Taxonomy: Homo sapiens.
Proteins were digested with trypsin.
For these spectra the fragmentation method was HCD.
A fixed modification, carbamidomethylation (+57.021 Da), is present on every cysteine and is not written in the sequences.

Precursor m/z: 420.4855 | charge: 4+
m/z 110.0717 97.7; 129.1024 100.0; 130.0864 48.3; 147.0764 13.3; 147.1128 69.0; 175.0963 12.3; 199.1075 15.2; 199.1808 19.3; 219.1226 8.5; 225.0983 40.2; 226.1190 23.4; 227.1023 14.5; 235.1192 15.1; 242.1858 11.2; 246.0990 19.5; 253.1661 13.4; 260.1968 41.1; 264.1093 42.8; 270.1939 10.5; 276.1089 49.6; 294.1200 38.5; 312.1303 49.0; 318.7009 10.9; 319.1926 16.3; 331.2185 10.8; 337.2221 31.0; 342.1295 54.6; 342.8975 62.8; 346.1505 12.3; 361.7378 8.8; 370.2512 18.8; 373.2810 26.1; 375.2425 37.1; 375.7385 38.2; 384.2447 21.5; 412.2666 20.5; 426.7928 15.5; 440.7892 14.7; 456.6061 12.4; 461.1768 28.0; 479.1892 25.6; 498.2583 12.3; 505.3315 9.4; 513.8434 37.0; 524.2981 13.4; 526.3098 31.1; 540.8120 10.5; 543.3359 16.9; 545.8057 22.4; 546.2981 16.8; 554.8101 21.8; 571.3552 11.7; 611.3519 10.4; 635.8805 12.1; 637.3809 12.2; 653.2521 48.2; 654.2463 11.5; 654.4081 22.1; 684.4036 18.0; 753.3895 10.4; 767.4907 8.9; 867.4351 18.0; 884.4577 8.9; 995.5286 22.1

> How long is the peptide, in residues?
15 residues in total.

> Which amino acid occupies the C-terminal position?
K = lysine.

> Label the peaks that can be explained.
147.1128 = y1, 260.1968 = y2, 373.2810 = y3, 253.1661 = y7^3, 513.8434 = y9^2, 342.8975 = y9^3, 571.3552 = y10^2, 635.8805 = y11^2, 684.4036 = y12^2, 456.6061 = y12^3, 312.1303 = b3, 653.2521 = b6, 129.1024 = y1-18, 130.0864 = y1-17, 242.1858 = y2-18, 505.3315 = y9-17^2, 294.1200 = b3-18, 147.0764 = a2, 342.1295 = int PED, 412.2666 = int LRAA, 479.1892 = int HPED, 110.0717 = immonium H

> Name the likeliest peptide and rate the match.
SSHPEDLRAANKLIK [secure]

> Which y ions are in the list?
y1, y2, y3, y7, y9, y10, y11 and y12.